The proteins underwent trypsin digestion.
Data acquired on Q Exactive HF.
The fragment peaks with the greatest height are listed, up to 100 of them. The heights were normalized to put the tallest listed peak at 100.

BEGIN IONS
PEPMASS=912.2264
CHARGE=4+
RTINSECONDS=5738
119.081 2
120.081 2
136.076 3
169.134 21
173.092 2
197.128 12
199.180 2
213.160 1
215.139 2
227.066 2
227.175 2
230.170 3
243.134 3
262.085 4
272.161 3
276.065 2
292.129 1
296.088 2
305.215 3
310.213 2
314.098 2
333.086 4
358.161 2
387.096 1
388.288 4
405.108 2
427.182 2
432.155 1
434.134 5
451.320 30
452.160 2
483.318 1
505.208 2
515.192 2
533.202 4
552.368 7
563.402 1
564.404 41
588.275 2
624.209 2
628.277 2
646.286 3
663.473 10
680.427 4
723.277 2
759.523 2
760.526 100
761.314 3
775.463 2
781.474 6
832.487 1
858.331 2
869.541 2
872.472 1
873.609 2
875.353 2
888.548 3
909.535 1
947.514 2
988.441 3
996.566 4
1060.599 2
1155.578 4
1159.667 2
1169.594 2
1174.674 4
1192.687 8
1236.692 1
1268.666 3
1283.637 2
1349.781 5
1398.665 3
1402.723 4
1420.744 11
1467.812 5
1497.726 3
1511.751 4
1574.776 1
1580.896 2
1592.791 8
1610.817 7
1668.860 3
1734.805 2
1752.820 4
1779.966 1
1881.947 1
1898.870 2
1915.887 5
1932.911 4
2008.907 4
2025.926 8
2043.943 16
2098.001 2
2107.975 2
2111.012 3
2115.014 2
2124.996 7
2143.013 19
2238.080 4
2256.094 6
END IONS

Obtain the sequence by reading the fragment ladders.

Neutral precursor mass: 3644.876 Da, from m/z 912.2264 at charge 4+.

y series read C-terminus first; origin at water plus a proton (19.018):
y1 451.320: +432.302 = K(+304.21)
y2 564.404: +113.084 = L/I
y3 663.473: +99.069 = V
y4 760.526: +97.053 = P
y5 873.609: +113.083 = L/I
The last y ion falls 2772.27 short of MH+, which corresponds to a stretch of undetermined residues

b series, read from the N-terminus, starting from a proton (1.007):
b2 262.085: +261.078 = a gap that fits C(+57.02) + T, or M(+15.99) + N (order open)
b4 434.134: +172.049 = a gap that fits D + G (order open)
b5 533.202: +99.068 = V
b6 646.286: +113.084 = L/I
b7 761.314: +115.028 = D
b8 875.353: +114.039 = N
b9 988.441: +113.088 = L/I
b10 1420.744: +432.303 = K(+304.21)
b12 1592.791: +172.047 = a gap that fits D + G (order open)
b13 1752.820: +160.029 = C(+57.02)
b14 1915.887: +163.067 = Y
b15 2043.943: +128.056 = Q
b16 2143.013: +99.070 = V
b17 2256.094: +113.081 = L/I

Between the cleavages of b 2256.094 and y 873.609, by the precursor mass: 517.19 = a stretch of undetermined residues

Combined: [gap 261.078][gap 172.049]VLDNLK(tmtpro)[gap 172.047]C(cam)YQVL[gap 517.19]LPVLK(tmtpro). These steps give only the mass of each gap. L = Leu or Ile.

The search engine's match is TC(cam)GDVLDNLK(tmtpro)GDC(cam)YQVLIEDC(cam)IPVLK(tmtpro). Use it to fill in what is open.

261.078 Da is TC(cam), whose residues add up to 261.078.
172.049 Da is GD, whose residues add up to 172.048.
172.047 Da is GD, whose residues add up to 172.048.
517.19 Da is IEDC(cam), whose residues add up to 517.184.
Total: 3644.875 Da calculated, 3644.876 Da from the precursor.

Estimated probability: 99%
What each peak is:
imm(Y) 136.076
int PV-CO 169.134
int PV 197.128
int LI-CO 199.180
int VL 213.160
int IE-CO 215.139
int LI 227.175
int IE 243.134
b2 262.085
int DC(cam) 276.065
int YQ 292.129
whole tag 305.215
int IPV 310.213
int C(cam)GD 333.086
int IED 358.161
int EDC(cam)-H2O 387.096
int EDC(cam) 405.108
int C(cam)GDV 432.155
b4 434.134
y1 451.320
int C(cam)YQ 452.160
a5 505.208
b5-H2O 515.192
b5 533.202
y2 564.404
b6-H2O 628.277
b6 646.286
y3 663.473
y4 760.526
b7 761.314
int DNLK(tmtpro) 775.463
b8-NH3 858.331
y5 873.609
b8 875.353
b9 988.441
b10-H2O 1402.723
b10 1420.744
b12-H2O 1574.776
b12 1592.791
b13-H2O 1734.805
b13 1752.820
b14-NH3 1898.870
b14 1915.887
b15-H2O 2025.926
b15 2043.943
a16 2115.014
b16-H2O 2124.996
b16 2143.013
b17-H2O 2238.080
b17 2256.094